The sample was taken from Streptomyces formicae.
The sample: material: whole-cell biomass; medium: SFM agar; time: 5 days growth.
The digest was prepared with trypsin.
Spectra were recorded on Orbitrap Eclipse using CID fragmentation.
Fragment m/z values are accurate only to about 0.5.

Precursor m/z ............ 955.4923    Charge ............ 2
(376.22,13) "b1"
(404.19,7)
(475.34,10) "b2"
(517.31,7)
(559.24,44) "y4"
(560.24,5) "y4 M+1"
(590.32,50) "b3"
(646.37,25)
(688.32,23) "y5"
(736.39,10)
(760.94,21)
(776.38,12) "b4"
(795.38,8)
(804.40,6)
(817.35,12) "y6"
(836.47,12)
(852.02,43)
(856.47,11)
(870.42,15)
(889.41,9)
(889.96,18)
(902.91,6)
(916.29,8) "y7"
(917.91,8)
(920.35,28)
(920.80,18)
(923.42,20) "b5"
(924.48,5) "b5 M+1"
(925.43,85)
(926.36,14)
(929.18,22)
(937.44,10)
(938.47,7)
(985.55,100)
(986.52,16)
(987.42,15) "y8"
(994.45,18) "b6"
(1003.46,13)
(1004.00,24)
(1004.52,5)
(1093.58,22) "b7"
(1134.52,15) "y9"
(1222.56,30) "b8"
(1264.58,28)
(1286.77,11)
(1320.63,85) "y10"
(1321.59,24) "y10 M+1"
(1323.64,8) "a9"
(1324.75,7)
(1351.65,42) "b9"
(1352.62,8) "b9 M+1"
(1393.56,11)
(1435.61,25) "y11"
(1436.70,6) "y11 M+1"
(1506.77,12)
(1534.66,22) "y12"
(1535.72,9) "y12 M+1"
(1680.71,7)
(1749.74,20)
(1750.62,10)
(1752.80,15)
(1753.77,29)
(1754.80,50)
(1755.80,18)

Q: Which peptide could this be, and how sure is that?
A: [+304.2071]-AVDWFAVEEPWTR
How sure: 0.99

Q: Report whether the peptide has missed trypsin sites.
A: Zero.